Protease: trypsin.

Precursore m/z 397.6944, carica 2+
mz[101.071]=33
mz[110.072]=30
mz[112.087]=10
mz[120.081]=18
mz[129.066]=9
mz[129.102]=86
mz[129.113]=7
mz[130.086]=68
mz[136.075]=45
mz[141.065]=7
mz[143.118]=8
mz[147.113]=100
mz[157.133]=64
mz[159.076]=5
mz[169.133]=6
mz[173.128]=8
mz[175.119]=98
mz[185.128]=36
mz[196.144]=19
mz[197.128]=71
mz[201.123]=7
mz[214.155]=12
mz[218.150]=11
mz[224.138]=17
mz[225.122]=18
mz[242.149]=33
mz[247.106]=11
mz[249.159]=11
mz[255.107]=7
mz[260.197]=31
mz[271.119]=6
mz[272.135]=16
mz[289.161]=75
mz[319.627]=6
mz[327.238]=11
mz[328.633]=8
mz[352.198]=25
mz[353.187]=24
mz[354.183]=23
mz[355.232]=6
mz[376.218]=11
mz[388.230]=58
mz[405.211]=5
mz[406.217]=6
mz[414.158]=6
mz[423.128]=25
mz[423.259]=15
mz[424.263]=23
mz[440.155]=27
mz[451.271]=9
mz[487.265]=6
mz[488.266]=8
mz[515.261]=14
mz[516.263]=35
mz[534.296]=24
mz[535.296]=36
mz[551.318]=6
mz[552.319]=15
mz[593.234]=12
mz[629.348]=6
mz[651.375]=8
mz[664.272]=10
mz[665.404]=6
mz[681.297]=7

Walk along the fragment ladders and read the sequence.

Precursor: m/z 397.6944; charge: 2+; neutral mass: 793.374 Da.

y series, reading in from the C-terminus, initial value water plus a proton (19.018):
y1 175.119: +156.101 = R
y2 289.161: +114.042 = N
y3 440.155: +150.994 = C(+47.98)
y 681.297: +241.142 = possibly L/I + Q (order not shown)
Last y -> MH+ (whole peptide): 113.08 = L/I

From the N-terminus, the b series, with one proton (1.007) as its origin:
b2 185.128: +184.121 = possibly A + L/I (order not shown)
b3 242.149: +57.021 = G
b4 355.232: +113.083 = L/I
Step from the final b ion to the whole peptide (MH+ - H2O): 421.14 = an open gap

From b 185.128, y 681.297 and the neutral mass: 71.04 = A

The matched peptide is IAGLC[Trioxidation]NR, calculated mass 793.375 Da. Caveat: nothing in these steps tells L from I.

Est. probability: 90%
Fragment assignments: 175.119 y1 | 289.161 y2 | 157.133 a2 | 185.128 b2 | 242.149 b3 | 440.155 y3 | 423.128 y3-NH3 | 224.138 b3-H2O | 272.135 y2-NH3 | 593.234 y5-NH3 | 214.155 a3 | 327.238 a4 | 112.087 imm(R-NH3) | 664.272 y6-NH3 | 129.113 imm(R) | 681.297 y6 | 355.232 b4